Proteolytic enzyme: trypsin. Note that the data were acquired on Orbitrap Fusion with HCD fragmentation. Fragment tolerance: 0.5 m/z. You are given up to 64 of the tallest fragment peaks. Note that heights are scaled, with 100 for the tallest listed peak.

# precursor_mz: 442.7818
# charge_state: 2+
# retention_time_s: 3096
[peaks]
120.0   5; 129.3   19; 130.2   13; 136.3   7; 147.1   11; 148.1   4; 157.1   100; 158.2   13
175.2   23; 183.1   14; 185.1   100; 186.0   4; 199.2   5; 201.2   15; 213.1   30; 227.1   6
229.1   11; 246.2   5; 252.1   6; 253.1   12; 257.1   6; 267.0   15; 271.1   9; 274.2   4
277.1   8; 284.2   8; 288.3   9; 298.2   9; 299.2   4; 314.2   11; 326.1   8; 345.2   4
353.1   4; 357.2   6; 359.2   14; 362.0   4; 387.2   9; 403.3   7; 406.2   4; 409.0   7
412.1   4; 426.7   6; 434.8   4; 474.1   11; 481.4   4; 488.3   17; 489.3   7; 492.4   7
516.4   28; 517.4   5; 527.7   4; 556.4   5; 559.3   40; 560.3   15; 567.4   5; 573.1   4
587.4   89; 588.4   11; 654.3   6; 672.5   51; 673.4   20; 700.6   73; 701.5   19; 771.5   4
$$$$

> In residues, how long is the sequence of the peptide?
Length: 8 residues.

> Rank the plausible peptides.
1) AIIAEIVR [95%]

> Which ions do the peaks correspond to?
157.1 a2; 185.1 b2; 587.4 y5; 700.6 y6; 516.4 y4; 175.2 y1; 701.5 y6 iso1; 588.4 y5 iso1; 298.2 b3; 387.2 y3; 517.4 y4 iso1; 274.2 y2